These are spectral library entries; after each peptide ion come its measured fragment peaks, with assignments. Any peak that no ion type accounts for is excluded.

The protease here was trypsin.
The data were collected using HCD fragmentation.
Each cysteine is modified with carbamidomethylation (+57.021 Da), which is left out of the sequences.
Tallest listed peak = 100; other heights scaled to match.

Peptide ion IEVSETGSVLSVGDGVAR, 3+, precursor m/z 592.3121
159.113 11 internal VS-CO
173.128 4 internal LS-CO
175.119 12 y1
185.165 2 internal VL-CO
187.107 9 internal VS
201.123 6 internal LS
213.160 4 internal VL
215.139 20 a2
243.134 32 b2
246.156 6 y2
342.203 5 b3
402.246 43 y4
411.225 5 b4-H2O
517.272 15 y5
556.287 2 y6-H2O
557.269 5 y6-NH3
574.294 100 y6
673.363 33 y7
716.346 2 b7
742.383 2 y8-H2O
743.370 2 y8-NH3
760.394 82 y8
785.367 20 b8-H2O
803.372 7 b8
855.467 5 y9-H2O
873.478 25 y9
884.432 7 b9-H2O
902.451 4 b9
972.543 5 y10
Match confidence: very high, 99%

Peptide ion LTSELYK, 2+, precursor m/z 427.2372
147.113 33 y1
171.076 9 internal TS-H2O
187.144 56 a2
189.087 13 internal TS
197.128 8 b2-H2O
199.071 8 internal SE-H2O
215.139 22 b2
217.082 34 internal SE
243.133 6 internal EL
249.159 8 internal LY-CO
277.154 4 internal LY
292.165 8 y2-H2O
300.119 13 internal TSE-H2O
310.176 73 y2
318.129 20 internal TSE
330.165 44 internal SEL
403.215 5 a4
413.203 4 b4-H2O
423.260 29 y3
431.213 18 b4
493.232 3 internal SELY
534.292 6 y4-H2O
552.299 12 y4
621.324 5 y5-H2O
639.334 100 y5
722.374 6 y6-H2O
740.381 100 y6
Match confidence: very high, 99%

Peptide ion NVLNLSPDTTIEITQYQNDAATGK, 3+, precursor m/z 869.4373
147.113 23 y1
186.124 100 a2
204.135 29 y2
214.119 62 b2
230.114 22 internal ATG
258.108 15 internal DAA
305.182 51 y3
327.202 33 b3
376.218 26 y4
441.249 25 b4
447.257 26 y5
554.332 34 b5
562.283 16 y6
624.337 19 b6-NH3
641.362 26 b6
657.313 21 internal PDTTIE
676.326 39 y7
786.379 17 y8-H2O
787.363 21 y8-NH3
804.383 44 y8
967.448 81 y9
1037.521 18 b10-H2O
1095.509 34 y10
1179.534 16 y11-NH3
1196.550 78 y11
1309.636 25 y12
1438.679 26 y13
Match confidence: very high, 99%

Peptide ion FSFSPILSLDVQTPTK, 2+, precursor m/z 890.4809
183.149 45 internal PI-CO
199.108 10 internal TP
201.123 9 internal LS
207.112 32 a2
211.143 35 internal PI
217.099 9 b2-H2O
235.108 57 b2
298.176 18 internal SPI
304.131 18 internal SFS-H2O
322.140 9 internal SFS
324.229 19 internal PIL
327.167 17 internal QTP
345.213 34 y3
364.166 29 b3-H2O
411.263 7 internal SPIL
446.263 22 y4
451.199 9 b4-H2O
574.323 26 y5
656.382 21 y12++
673.386 22 y6
788.421 31 y7
901.502 30 y8
988.531 92 y9
1101.623 85 y10
1214.691 10 y11
1293.759 10 y12-H2O
1311.752 100 y12
1380.794 8 y13-H2O
Match confidence: very high, 99%